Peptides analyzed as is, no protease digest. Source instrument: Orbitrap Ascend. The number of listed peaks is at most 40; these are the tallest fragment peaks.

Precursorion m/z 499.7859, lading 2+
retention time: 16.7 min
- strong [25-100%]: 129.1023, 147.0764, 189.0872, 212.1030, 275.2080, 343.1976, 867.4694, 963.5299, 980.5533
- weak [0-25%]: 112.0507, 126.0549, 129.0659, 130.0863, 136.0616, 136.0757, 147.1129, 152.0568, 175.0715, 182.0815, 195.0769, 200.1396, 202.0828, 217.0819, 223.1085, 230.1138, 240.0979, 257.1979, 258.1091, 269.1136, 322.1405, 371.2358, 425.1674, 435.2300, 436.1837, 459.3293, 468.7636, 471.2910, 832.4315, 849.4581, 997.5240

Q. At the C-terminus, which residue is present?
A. Leucine or isoleucine (L/I)

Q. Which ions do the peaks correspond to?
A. 343.20 = y(3), 471.29 = y(4), 371.24 = y(7)^2+, 258.11 = b(2), 867.47 = b(8), 240.10 = b(2)-H2O, 849.46 = b(8)-H2O, 230.11 = a(2)

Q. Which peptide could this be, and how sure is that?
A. QEAKAKPNL
Est. probability: 0.98

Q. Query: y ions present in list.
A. y3, y4 and y7.

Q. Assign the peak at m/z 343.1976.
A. The annotation at m/z 343.1976 is y(3), which stands for the last 3 residues (PNL), charge 1+.